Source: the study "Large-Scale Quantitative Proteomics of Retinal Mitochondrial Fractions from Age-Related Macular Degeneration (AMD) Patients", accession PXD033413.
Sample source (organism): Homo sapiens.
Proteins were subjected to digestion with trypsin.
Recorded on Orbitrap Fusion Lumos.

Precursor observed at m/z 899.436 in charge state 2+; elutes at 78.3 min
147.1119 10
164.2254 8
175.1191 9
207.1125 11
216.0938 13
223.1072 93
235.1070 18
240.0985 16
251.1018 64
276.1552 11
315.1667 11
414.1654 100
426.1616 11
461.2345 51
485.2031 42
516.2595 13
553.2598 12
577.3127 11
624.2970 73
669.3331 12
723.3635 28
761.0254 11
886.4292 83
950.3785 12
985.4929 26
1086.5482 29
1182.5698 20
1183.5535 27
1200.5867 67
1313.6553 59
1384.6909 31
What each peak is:
* 147.1119 = y1 +K
* 276.1552 = y2 +E
* 461.2345 = y4 +GQ
* 624.2970 = y5 +Y
* 723.3635 = y6 +V
* 886.4292 = y7 +Y
* 985.4929 = y8 +V
* 1086.5482 = y9 +T
* 1200.5867 = y10 +N
* 1313.6553 = y11 +I
* 1384.6909 = y12 +A
* 251.1018 = b2 +SY
* 414.1654 = b3 +Y
* 485.2031 = b4 +A
* 1182.5698 = y10-H2O
* 1183.5535 = y10-NH3
* 223.1072 = a2
* 207.1125 = int YA-CO
* 235.1070 = int YA
* 315.1667 = int NTV
Hits:
- SYYAINTVYVYGQEK	0.99
Monoisotopic mass: 1796.8621 Da
Intensity explained: 87%
Cleavages seen: 12 of 14
Protein match: Mitochondrial Rho GTPase 1 (RHOT1, Q8IXI2)
Organism: Homo sapiens
Observed mass: 1796.857 Da